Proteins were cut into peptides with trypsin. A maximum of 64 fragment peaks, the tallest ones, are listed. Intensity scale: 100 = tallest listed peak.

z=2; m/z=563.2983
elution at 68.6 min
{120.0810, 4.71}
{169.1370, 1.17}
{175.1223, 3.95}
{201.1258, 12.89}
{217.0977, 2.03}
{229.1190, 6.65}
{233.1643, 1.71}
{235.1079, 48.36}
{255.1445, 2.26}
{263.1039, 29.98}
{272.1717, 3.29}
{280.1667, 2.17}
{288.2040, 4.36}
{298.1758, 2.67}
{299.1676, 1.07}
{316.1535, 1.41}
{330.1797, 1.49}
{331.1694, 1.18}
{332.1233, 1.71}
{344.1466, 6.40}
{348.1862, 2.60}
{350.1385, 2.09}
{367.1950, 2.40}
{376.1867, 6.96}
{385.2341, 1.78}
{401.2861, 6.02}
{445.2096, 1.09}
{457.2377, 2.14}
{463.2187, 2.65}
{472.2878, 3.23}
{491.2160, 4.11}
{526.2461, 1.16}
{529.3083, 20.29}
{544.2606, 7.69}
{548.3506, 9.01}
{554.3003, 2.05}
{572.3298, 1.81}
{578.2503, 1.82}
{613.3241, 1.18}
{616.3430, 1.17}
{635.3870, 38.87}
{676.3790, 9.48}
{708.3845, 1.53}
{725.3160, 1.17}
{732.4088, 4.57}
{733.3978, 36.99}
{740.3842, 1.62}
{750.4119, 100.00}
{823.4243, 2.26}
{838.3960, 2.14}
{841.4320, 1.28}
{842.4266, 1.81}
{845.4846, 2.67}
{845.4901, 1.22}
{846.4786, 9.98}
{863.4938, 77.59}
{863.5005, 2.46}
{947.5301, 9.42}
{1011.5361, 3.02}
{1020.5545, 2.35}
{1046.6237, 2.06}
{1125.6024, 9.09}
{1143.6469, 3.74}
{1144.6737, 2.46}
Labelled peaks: 175.1223 (y1 +R); 288.2040 (y2 +I); 401.2861 (y3 +L); 548.3506 (y4 +F); 635.3870 (y5 +S); 750.4119 (y6 +D); 863.5005 (y7 +I); 263.1039 (b2 +DF); 376.1867 (b3 +I); 491.2160 (b4 +D); 578.2503 (b5 +S); 725.3160 (b6 +F); 838.3960 (b7 +L); 732.4088 (y6-H2O); 733.3978 (y6-NH3); 367.1950 (y6-NH3++); 845.4901 (y7-H2O); 846.4786 (y7-NH3); 235.1079 (a2); 348.1862 (a3); 463.2187 (a4); 554.3003 (precursor-H2O++); 1125.6024 (precursor); 316.1535 (IDS internal); 332.1233 (DSF-H2O internal); 350.1385 (DSF internal); 120.0810 (immonium F)
Peptide matches:
#1 DFIDSFLIR, probability 99%
PTMs: none; Calculated mass: 1124.5866 Da; Share of listed intensity explained: 62%; Bonds covered: 7 of 8; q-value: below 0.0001; Measured neutral mass: 1124.582 Da
Further peaks fit a co-eluting peptide: DIDLSPVTIGFGSIPR (3+, m/z 562.97): 229.1190 (b2); 272.1717 (y2); 344.1466 (b3); 472.2878 (y4); 529.3083 (y5); 544.2606 (b5); 676.3790 (y6); 740.3842 (b7); 841.4320 (b8); 947.5301 (y9); 1011.5361 (b10); 1143.6469 (y11)